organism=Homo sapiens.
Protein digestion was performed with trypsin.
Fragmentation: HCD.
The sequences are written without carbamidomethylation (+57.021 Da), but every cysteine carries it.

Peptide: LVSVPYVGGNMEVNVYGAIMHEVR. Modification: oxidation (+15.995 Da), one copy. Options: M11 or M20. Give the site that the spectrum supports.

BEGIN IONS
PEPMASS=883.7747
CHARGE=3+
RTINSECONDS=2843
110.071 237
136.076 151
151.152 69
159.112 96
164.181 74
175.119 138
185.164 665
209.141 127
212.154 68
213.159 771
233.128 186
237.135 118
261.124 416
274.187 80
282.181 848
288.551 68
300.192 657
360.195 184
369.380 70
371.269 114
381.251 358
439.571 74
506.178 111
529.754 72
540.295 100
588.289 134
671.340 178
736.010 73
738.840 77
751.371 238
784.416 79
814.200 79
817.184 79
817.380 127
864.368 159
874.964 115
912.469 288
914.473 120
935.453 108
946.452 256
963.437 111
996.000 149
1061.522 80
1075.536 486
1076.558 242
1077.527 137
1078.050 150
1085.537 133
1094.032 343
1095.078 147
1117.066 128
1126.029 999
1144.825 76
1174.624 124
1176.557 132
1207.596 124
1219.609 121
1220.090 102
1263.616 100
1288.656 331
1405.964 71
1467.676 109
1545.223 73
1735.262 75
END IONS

The modification must be on M11, not on M20, to fit y(8) at 912.469, y(9) at 1075.536 and y(11) at 1288.656. Answer: M11 (LVSVPYVGGNM(ox)EVNVYGAIMHEVR).

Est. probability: 99%
What each peak is: y(1) (175.119); y(2) (274.187); y(4) (540.295); y(5) (671.340); y(6) (784.416); y(8) (912.469); y(9) (1075.536); y(10) (1174.624); y(11) (1288.656); y(17)²⁺ (946.452); y(19)²⁺ (1077.527); y(20)²⁺ (1126.029); b(2) (213.159); b(3) (300.192); y(9)-NH3²⁺ (529.754); y(20)-CH4SO²⁺ (1094.032); b(3)-H2O (282.181); b(4)-H2O (381.251); a(2) (185.164); int(PY-CO) (233.128); int(PY) (261.124); int(VPY) (360.195); immonium H (110.071); immonium Y (136.076)